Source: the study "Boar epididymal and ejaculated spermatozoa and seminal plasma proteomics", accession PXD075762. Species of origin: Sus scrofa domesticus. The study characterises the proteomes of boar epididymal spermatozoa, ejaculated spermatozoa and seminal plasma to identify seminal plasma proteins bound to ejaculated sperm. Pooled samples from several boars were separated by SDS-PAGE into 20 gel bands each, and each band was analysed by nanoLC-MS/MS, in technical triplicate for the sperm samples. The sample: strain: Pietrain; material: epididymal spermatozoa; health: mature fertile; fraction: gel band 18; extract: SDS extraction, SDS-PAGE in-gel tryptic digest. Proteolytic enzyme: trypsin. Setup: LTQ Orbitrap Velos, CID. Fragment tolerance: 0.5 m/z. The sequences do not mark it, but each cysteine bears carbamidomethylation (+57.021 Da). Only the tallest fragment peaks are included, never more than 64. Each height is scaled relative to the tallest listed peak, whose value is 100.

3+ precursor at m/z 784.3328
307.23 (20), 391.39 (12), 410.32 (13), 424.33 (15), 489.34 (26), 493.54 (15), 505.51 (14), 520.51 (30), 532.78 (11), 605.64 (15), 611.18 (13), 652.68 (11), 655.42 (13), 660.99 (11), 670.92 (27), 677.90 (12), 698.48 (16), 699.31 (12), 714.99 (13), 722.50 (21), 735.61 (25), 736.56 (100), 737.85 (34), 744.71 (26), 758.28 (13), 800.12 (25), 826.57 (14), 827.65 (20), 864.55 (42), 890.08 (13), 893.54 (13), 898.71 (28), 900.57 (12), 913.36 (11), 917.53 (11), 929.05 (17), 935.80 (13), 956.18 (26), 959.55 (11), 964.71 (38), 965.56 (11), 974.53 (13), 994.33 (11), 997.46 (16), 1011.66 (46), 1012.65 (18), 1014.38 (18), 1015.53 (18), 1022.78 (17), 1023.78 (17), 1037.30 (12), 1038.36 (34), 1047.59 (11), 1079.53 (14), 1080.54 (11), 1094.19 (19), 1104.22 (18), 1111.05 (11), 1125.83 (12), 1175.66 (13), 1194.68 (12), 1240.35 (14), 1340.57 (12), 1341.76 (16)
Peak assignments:
307.23,y2 +CK
520.51,y4 +NV
736.56,y6 +SE
864.55,y7 +Q
1011.66,y8 +F
1125.83,y9 +N
677.90,y11++ +NN(+0.98)
827.65,y14++ +QGN
964.71,y17++ +GGC
424.33,b3 +FIY
698.48,b6 +GGC
826.57,b7 +Q
997.46,b9 +GN
1340.57,b12 +NN(+0.98)N
670.92,b12++
744.71,b13++ +F
1012.65,y8 M+1
Candidate peptides:
1. FIYGGCQGNNN(+0.98)NFQSENVCK (about even, 50%)
2. FIYGGCQGNN(+0.98)NNFQSENVCK (less likely, 25%)
3. FIYGGCQGNNNN(+0.98)FQSENVCK (less likely, 15%)
The fragments leave the site open.
Observed mass: 2349.977 Da